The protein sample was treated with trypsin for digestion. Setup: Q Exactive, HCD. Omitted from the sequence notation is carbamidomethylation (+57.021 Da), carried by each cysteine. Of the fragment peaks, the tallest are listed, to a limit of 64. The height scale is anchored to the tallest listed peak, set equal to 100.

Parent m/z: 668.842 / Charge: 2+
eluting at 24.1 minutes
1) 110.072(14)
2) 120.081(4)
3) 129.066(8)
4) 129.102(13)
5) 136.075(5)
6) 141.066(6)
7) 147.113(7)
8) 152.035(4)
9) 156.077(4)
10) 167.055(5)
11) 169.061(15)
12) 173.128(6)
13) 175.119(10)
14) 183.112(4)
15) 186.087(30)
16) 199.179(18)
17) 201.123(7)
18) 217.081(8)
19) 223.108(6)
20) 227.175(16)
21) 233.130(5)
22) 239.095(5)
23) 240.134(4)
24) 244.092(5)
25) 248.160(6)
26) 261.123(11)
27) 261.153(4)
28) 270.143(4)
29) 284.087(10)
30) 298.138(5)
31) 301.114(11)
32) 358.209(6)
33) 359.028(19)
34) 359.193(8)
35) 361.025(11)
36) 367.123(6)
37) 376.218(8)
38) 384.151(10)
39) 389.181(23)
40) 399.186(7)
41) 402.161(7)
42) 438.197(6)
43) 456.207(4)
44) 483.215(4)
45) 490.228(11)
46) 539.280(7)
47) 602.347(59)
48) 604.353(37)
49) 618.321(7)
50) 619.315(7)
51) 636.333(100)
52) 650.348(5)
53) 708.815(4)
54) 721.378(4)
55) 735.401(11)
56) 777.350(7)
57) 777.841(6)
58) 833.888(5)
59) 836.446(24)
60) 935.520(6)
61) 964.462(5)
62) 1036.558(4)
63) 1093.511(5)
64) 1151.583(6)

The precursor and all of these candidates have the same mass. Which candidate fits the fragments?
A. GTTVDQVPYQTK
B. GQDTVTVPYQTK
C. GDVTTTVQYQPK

The answer is B, GQDTVTVPYQTK.

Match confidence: 99%
Labelled peaks: 129.102 [y1-H2O], 136.075 [Imm-Y], 147.113 [y1], 169.061 [b2-NH3], 173.128 [int TV-CO], 183.112 [int TV-H2O], 186.087 [b2], 201.123 [int TV], 217.081 [int DT], 233.130 [int PY-CO], 244.092 [int QD], 248.160 [y2], 261.123 [int PY], 284.087 [b3-NH3], 301.114 [b3], 358.209 [y3-H2O], 359.193 [y3-NH3], 376.218 [y3], 384.151 [b4-H2O], 389.181 [int PYQ], 402.161 [b4], 483.215 [b5-H2O], 490.228 [int PYQT], 539.280 [y4], 618.321 [y5-H2O], 636.333 [y5], 735.401 [y6], 836.446 [y7], 935.520 [y8], 1036.558 [y9], 1151.583 [y10]